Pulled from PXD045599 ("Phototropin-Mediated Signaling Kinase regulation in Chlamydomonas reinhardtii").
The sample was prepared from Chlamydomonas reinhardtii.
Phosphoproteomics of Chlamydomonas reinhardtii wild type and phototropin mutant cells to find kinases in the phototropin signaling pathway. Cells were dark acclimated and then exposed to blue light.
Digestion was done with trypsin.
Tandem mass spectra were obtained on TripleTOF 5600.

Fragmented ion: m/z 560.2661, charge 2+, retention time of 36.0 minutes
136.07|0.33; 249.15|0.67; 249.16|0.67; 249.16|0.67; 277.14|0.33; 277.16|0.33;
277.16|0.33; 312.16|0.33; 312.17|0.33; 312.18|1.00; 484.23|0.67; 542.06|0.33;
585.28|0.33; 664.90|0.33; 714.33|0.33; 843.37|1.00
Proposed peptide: YLEETGDHR
Assignment confidence: almost certain
Other candidates: nothing close
Modified residues: none; Elemental formula: C47H70N14O18; Calculated mass: 1118.4993 Da; Precursor mass error: +16.4 ppm; Share of listed intensity explained: 54%; Bonds covered: 5 of 8; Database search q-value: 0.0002; Protein: 60S acidic ribosomal protein P0 (CHLRE_12g520500v5, A8J5Z0); Residues: 69-77; Precursor neutral mass: 1118.518 Da
Identified fragments:
312.18: y2
484.23: y4
585.28: y5
714.33: y6
843.37: y7
277.16: b2
249.16: a2